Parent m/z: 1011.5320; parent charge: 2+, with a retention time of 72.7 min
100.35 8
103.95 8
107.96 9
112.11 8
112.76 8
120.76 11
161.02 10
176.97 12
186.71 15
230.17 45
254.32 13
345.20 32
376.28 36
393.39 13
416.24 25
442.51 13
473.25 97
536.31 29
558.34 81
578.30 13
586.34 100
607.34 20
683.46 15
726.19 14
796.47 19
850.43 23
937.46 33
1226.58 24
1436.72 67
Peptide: (tmt)-DAGLPLSTTSNEAC(cam)K(tmt) (confidence 0.99)
Elemental formula: C79[13C]8H146N20[15N]2O30S; Mass error: -0.5 ppm; Matched intensity: 79%; Bond coverage: 10 of 14; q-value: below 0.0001; Protein: Tetratricopeptide repeat protein 38 (TTC38, A0ABI8A2M0); Location: 15-29; Species: Felis catus; Order not shown by the fragments: P5-L6, S7-T9, N11-E12
Interpreted peaks: 586.34 (b4); 473.25 (b3); 558.34 (a4); 1436.72 (y11); 230.17 (intact tag); 376.28 (y1); 937.46 (y6); 345.20 (b1); 536.31 (y2); 416.24 (b2); 1226.58 (y9); 850.43 (y5); 607.34 (y3); 796.47 (b6)

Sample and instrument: The sample was sourced from Felis catus. Recorded for this sample: material: kidney cortex. Enzyme: trypsin. Spectra were acquired on Orbitrap Fusion Lumos.